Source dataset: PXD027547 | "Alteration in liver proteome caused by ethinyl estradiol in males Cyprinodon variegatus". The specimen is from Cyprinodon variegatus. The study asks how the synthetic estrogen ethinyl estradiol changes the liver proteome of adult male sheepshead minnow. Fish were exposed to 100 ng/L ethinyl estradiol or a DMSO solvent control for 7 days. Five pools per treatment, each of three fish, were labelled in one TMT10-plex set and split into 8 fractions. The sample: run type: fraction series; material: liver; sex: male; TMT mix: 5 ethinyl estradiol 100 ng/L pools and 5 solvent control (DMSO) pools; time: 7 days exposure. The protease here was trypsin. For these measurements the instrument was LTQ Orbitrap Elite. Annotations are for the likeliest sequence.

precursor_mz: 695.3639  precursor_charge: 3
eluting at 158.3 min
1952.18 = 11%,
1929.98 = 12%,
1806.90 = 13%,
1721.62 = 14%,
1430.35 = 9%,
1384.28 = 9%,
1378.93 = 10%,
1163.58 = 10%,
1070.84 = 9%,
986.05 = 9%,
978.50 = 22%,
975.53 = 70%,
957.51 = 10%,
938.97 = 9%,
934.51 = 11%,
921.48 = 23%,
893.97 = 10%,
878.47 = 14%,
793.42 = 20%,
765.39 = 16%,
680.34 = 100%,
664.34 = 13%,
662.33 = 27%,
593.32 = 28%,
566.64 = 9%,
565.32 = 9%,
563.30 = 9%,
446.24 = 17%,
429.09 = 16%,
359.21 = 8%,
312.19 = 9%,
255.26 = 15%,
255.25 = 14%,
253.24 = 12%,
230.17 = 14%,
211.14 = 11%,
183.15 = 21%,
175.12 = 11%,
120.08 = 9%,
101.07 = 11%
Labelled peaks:
680.34 → b4
975.53 → y9
593.32 → b3
662.33 → b4-H2O
921.48 → b6
978.50 → b7
183.15 → int PL-CO
793.42 → b5
446.24 → b2
765.39 → y7
230.17 → intact tag
878.47 → y8
664.34 → y6
101.07 → imm Q
175.12 → y1
211.14 → int PL
957.51 → y9-H2O
1163.58 → y11
563.30 → y5
312.19 → int PLT
565.32 → a3
120.08 → imm F
359.21 → b1
Top hit: (tmt)-ESFSLQGMPLTTGLMSR (firm, 99%)
Bond coverage: 13 of 16 | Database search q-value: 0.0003 | Taxon: Cyprinodon variegatus | Residues the ladder does not order: G13-S16